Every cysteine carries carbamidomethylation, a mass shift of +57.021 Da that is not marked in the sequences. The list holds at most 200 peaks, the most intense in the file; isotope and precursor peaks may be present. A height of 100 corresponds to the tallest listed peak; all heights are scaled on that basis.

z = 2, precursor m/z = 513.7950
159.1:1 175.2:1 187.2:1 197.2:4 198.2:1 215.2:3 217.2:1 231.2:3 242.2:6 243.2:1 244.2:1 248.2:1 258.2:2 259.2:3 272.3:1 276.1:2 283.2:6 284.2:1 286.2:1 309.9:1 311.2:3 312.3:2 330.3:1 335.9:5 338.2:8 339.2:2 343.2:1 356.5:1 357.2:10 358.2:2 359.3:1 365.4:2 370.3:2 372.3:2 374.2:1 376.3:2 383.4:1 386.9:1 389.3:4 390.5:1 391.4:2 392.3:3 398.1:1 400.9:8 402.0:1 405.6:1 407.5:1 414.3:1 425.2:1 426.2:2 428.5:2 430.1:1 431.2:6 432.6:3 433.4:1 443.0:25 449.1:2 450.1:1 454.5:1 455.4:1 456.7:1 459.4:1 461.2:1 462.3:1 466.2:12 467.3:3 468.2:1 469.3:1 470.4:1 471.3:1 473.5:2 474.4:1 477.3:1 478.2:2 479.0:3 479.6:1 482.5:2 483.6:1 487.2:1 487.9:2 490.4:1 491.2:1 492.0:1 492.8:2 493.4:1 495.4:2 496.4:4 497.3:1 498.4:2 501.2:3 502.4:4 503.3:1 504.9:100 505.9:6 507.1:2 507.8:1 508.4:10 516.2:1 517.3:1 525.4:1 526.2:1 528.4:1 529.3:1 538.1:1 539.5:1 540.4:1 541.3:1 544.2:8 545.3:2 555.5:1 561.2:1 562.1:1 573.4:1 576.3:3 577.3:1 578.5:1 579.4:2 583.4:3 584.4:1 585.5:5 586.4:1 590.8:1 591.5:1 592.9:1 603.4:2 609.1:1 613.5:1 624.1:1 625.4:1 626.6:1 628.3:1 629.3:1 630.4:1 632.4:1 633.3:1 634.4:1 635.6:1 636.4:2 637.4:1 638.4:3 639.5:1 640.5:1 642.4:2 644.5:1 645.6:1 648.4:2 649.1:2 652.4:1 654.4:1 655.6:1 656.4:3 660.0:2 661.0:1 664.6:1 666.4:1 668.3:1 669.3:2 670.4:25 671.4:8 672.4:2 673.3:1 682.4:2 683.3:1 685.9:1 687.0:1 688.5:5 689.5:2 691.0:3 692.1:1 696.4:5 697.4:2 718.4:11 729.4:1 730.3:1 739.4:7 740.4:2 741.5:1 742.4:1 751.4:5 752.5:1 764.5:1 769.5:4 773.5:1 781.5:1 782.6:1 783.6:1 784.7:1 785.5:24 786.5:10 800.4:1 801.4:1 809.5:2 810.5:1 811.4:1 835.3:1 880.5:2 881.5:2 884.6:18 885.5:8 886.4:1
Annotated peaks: y2 at 276.1; y3 at 389.3; y4 at 502.4; y6 at 670.4; y7 at 785.5; y8 at 884.6; y8(2+) at 443.0; b3 at 242.2; b4 at 357.2; b7 at 638.4; b8 at 751.4; b9 at 880.5; y2-NH3 at 259.2; a5 at 426.2; prec-H2O(2+) at 504.9; b4 isotope at 358.2; y3 isotope at 390.5; y4 isotope at 503.3; b7 isotope at 639.5; y6 isotope at 671.4; b8 isotope at 752.5; y7 isotope at 786.5; b9 isotope at 881.5; y8 isotope at 885.5
Interpretation: AAVDPALLEK, 99%
PTMs: none
Calculated mass: 1025.5757 Da
Cleavages seen: 7 of 9
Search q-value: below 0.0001

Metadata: Species of origin: Eubacterium limosum. The sample: strain: ATCC 8486; material: cells; medium: defined medium with 50 mM proline betaine; treatment: growth substrate proline betaine. Peptides were produced with trypsin as the protease. Instrument used: Orbitrap Fusion. Low-resolution MS/MS; allow 0.5 m/z on fragment masses.